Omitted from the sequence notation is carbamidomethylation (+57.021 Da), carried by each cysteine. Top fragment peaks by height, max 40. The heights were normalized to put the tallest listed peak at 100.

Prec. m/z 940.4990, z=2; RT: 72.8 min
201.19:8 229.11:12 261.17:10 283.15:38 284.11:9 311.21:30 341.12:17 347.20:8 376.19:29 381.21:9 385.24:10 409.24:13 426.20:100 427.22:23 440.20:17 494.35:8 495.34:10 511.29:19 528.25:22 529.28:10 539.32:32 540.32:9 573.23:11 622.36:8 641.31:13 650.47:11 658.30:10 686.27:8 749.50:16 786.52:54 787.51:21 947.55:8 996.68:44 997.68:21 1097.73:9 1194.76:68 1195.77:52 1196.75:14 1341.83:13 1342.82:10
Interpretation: YFDLFPTPLPNEVVTK (prob. 99%)
Elemental formula: C91H134N18O25 | Error: +3.6 ppm | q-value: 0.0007 | Source protein: RNA-editing complex protein nuclease, putative KREPB1 (KREPB1, Q4GZ50) | Residues: 595-610 | Species: Trypanosoma brucei | Measured neutral mass: 1878.983 Da | Residues the ladder does not order: Y1-F2, P8-L9, P10-V13, V14-K16
Peak labels: 283.15 [a_2] | 311.21 [b_2] | 347.20 [y_3] | 409.24 [b_3-NH3] | 426.20 [b_3] | 427.22 [b_3 13C] | 511.29 [a_4] | 539.32 [b_4] | 540.32 [b_4 13C] | 658.30 [a_5] | 686.27 [b_5] | 786.52 [y_7] | 787.51 [y_7 13C] | 996.68 [y_9] | 997.68 [y_9 13C] | 1097.73 [y_10] | 1194.76 [y_11] | 1195.77 [y_11 13C] | 1341.83 [y_12] | 1342.82 [y_12 13C]

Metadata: The sample was taken from Trypanosoma brucei. Recorded for this sample: strain: procyclic form 29-13; material: mitochondrial extract; extract: streptavidin pulldown of biotinylated proteins; genotype: RESC6-TurboID, RESC14 RNAi. The protein sample was treated with trypsin for digestion. Instrument used: Orbitrap Fusion Lumos. Fragmentation used: HCD. MS2 resolution: low (0.5 m/z tolerance).